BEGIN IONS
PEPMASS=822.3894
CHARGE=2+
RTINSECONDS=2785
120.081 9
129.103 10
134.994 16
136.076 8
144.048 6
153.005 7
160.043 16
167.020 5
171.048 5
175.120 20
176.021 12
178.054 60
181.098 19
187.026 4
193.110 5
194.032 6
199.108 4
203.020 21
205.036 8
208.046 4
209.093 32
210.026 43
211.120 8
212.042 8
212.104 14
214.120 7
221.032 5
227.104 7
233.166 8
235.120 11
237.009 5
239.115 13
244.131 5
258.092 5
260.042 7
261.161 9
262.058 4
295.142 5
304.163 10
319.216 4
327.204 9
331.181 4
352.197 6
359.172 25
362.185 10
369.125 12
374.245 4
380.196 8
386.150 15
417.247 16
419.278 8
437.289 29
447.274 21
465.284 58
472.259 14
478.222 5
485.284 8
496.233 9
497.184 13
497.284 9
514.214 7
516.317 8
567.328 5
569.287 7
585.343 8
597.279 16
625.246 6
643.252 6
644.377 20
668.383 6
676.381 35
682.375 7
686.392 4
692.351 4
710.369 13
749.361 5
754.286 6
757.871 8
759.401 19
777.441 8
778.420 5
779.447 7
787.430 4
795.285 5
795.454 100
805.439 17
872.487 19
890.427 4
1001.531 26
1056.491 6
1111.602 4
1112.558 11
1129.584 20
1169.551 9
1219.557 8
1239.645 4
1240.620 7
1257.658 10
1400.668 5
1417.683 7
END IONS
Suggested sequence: (+27.99)-TPC(+57.02)QQELDQVLER [0.75] / T(+27.99)PC(+57.02)QQELDQVLER [0.15]
Protein match: Insulin-like growth factor-binding protein 2 (IGFBP2, P18065)
Residues: 225-237
Organism: Homo sapiens
Measured neutral mass: 1642.764 Da
Fragment matches under the best match: y1 = 175.12 | a2 = 199.11 | b2-H2O = 209.09 | b2 = 227.10 | y2 = 304.16 | b3-H2O = 369.13 | internal PC(+57.02)Q = 386.15 | y3 = 417.25 | b4-H2O = 497.18 | internal PC(+57.02)QQ = 514.21 | y4 = 516.32 | b5-H2O = 625.25 | b5 = 643.25 | y5 = 644.38 | y12-NH3++ = 749.36 | b6-H2O = 754.29 | y12++ = 757.87 | y6 = 759.40 | y7 = 872.49 | y8 = 1001.53 | y9-NH3 = 1112.56 | y9 = 1129.58 | y10-H2O = 1239.65 | y10-NH3 = 1240.62 | y10 = 1257.66 | y11 = 1417.68

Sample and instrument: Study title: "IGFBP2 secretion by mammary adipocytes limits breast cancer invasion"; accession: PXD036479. Organism(s): Homo sapiens. Conditions of this sample: material: conditioned medium; extract: GFP-trap immunoprecipitation after DTBP cross-linking. Digestion of the proteins employed trypsin. The peptide ions were fragmented by HCD; the mass spectrometer was Q Exactive HF.